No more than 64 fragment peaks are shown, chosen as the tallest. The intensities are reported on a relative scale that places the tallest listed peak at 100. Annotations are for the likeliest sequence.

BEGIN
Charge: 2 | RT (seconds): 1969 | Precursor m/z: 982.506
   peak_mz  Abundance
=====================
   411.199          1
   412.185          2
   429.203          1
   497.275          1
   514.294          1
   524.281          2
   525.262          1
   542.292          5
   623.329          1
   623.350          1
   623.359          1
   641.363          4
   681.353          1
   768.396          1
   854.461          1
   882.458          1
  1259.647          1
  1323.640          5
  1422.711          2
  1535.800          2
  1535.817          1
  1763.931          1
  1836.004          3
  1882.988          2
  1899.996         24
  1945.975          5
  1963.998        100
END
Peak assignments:
- 1323.640: y12
- 1422.711: y13
- 1535.800: y14
- 768.396: y14++
- 429.203: b5
- 542.292: b6
- 641.363: b7
- 1259.647: y12-CH4SO
- 411.199: b5-H2O
- 412.185: b5-NH3
- 524.281: b6-H2O
- 525.262: b6-NH3
- 623.350: b7-H2O
- 681.353: b8-NH3
- 1963.998: precursor
Matches: {"SNGGLLVGATM(ox)TM(ox)RPDLAK": "60%"}

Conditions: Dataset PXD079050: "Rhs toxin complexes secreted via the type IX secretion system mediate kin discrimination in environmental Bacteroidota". Organism of origin: Chryseobacterium nematophagum. The sample: material: culture supernatant (secreted proteins); time: overnight culture; extract: TCA precipitation. The proteins underwent trypsin digestion. What were the spectra measured on? timsTOF HT.